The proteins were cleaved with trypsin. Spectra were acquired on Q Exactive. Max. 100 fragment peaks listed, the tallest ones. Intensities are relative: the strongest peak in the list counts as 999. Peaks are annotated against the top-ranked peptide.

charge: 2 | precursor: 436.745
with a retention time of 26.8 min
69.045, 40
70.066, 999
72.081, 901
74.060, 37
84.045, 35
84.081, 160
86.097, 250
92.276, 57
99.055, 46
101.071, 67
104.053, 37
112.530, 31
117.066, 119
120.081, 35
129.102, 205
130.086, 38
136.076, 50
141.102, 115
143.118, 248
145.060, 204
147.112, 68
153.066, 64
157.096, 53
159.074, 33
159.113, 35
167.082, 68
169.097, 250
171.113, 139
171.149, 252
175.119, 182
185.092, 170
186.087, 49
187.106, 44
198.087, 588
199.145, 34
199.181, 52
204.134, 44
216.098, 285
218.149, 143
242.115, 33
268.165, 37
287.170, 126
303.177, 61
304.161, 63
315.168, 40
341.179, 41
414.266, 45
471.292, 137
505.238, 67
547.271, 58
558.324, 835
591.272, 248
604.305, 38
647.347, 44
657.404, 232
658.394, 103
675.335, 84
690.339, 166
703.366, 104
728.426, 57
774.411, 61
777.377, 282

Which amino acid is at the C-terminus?
Lysine, written K.

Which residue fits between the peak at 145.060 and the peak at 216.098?
A residue mass of 71.037, that of alanine (A), matches the observed gap of 71.038.

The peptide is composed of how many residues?
10 residues.

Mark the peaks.
147.11 y(1) +K, 218.15 y(2) +A, 414.27 y(4) +PV, 471.29 y(5) +G, 558.32 y(6) +S, 728.43 y(8) +AV, 145.06 b(2) +GS, 216.10 b(3) +A, 315.17 b(4) +V, 129.10 y(1)-H2O, 130.09 y(1)-NH3, 198.09 b(3)-H2O, 117.07 a(2), 287.17 a(4), 143.12 AV-CO internal, 159.07 SA internal, 159.11 VS-CO internal, 169.10 VS-H2O internal, 171.11 AV internal, 187.11 VS internal, 242.12 SGP internal, 268.17 PVA internal, 341.18 VSGP internal, 70.07 imm P, 72.08 imm V, 84.08 imm K-NH3

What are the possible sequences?
GSAVSGPVAK
ID confidence: 0.99

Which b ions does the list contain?
b2, b3 and b4.

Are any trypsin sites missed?
Count: 0.

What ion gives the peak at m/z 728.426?
m/z 728.426 corresponds to y(8), i.e. the last 8 residues (AVSGPVAK), charge 1+.